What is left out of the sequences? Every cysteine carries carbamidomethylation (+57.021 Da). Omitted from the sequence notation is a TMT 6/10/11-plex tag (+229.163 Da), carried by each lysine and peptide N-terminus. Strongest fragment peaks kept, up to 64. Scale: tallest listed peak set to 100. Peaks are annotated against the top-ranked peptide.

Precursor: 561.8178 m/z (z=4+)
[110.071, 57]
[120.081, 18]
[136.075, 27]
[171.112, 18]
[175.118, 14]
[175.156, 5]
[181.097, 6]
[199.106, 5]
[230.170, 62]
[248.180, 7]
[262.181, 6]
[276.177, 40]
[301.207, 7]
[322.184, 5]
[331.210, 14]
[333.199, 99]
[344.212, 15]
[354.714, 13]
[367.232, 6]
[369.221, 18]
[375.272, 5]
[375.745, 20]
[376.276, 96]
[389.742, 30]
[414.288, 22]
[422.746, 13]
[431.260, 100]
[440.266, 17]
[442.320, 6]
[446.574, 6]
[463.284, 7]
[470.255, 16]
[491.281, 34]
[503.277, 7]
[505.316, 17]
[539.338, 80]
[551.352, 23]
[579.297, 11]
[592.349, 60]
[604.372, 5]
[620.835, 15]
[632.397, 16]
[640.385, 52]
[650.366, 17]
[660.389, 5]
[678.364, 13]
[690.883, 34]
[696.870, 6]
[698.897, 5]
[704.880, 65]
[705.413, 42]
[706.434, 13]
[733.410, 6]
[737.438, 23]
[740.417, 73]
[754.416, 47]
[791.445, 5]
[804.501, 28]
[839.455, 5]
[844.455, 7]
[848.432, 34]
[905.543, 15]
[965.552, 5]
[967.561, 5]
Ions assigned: y1 +K at 376.276 | y2 +Y at 539.338 | y3 +T at 640.385 | y4 +P at 737.438 | y4^2 at 369.221 | b1 +N at 344.212 | b2 +F at 491.281 | b4 +IE at 733.410 | b5 +D at 848.432 | b8^2 +HVR at 620.835 | b9^3 +P at 446.574 | b10^2 +A at 704.880 | b10^3 at 470.255 | b11^2 +V at 754.416 | b11^3 at 503.277 | b13-H2O^2 at 844.455 | a2 at 463.284 | a4 at 705.413 | AV internal at 171.112 | PT-H2O internal at 181.097 | PT internal at 199.106 | immonium H at 110.071 | immonium F at 120.081 | immonium Y at 136.075 | intact tag at 230.170
Suggested sequence: NFIEDHVRPAVPTYK
Confidence in the match: very strong
Modified residues: only the fixed ones; Error: -2.1 ppm; Matched intensity: 49%; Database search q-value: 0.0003; Neutral mass: 2243.242 Da

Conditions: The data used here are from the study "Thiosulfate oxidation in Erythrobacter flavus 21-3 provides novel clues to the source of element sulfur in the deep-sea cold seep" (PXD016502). The origin of the sample is Qipengyuania flava. Digestion was done with trypsin. Mass spectrometer: Q Exactive Plus. Fragmentation method: HCD.